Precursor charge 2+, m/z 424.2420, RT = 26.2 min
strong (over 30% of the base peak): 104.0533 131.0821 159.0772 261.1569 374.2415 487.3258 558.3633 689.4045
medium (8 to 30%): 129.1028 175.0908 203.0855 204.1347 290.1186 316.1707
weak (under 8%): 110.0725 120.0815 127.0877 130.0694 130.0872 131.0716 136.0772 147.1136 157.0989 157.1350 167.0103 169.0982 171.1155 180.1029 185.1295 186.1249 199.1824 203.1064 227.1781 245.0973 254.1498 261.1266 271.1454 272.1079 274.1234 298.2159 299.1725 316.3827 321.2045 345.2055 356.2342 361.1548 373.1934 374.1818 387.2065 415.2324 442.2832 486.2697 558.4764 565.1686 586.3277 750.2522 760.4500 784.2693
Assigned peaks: y1+ +K (147.11), y2+ +G (204.13), y3+ +G (261.16), y4+ +L (374.24), y5+ +I (487.33), y6+ +A (558.36), y7+ +M (689.40), y7++ (345.21), b2+ +SA (159.08), b3+ +M (290.12), b4+ +A (361.15), y1-H2O+ (129.10), y1-NH3+ (130.09), y2-H2O+ (186.12), b3-H2O+ (272.11), a2+ (131.08), p-H2O++ (415.23), internal AI-CO (157.14), internal LG (171.12), internal AM-CO (175.09), internal AI (185.13), internal IL-CO (199.18), internal AM (203.09), internal IL (227.18), internal AMA (274.12), internal AIL (298.22), internal MAI (316.17), internal AMAI (387.21), immonium M (104.05)
Interpretation: SAMAILGGK
Assignment confidence: 99%
PTMs: none | Theoretical neutral mass: 846.4633 Da | Precursor error: +7.2 ppm | Protein: Periplasmic [NiFe] hydrogenase large subunit (C3Y92_13770, A0A4V0YR16) | Location: 217-225 | Measured neutral mass: 846.469 Da | Specificity: one end was not made by the enzyme | Residues the ladder does not order: S1-A2

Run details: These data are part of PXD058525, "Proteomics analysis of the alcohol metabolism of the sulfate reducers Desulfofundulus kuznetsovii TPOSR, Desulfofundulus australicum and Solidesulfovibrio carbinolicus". Sample conditions: material: cells; genotype: wild type; treatment: electron donor: methanol; dose: 20 mM; medium: sulfate basal medium with cobalt and vitamin B12; time: mid-exponential phase. The peptides result from digestion with trypsin. Peptides were fragmented with HCD and the spectra were recorded on Orbitrap Exploris 480.